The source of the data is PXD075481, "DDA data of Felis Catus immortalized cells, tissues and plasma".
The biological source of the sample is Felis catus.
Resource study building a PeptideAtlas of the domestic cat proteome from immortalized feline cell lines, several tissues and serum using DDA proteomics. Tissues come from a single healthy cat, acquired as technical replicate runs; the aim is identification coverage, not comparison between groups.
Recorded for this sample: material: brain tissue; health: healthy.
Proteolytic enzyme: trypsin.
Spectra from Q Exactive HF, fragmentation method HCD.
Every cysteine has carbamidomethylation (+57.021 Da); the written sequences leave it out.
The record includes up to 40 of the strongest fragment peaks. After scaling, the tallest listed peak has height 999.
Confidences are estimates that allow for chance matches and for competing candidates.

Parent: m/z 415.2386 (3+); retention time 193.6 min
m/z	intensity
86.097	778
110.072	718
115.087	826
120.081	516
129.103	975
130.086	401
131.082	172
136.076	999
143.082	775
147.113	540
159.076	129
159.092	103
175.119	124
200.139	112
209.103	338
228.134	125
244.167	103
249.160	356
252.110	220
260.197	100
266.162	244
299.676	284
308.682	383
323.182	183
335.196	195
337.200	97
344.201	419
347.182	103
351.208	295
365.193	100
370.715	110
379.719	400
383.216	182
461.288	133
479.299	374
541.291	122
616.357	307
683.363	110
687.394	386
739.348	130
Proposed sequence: ISQLDALELNK 0.60
Ions assigned: {"147.113": "y1 +K", "131.082": "y2++ +N", "616.357": "y5 +LEL", "308.682": "y5++", "687.394": "y6 +A", "344.201": "y6++", "130.086": "y1-NH3", "299.676": "y5-H2O++", "335.196": "y6-H2O++", "86.097": "immonium L/I"}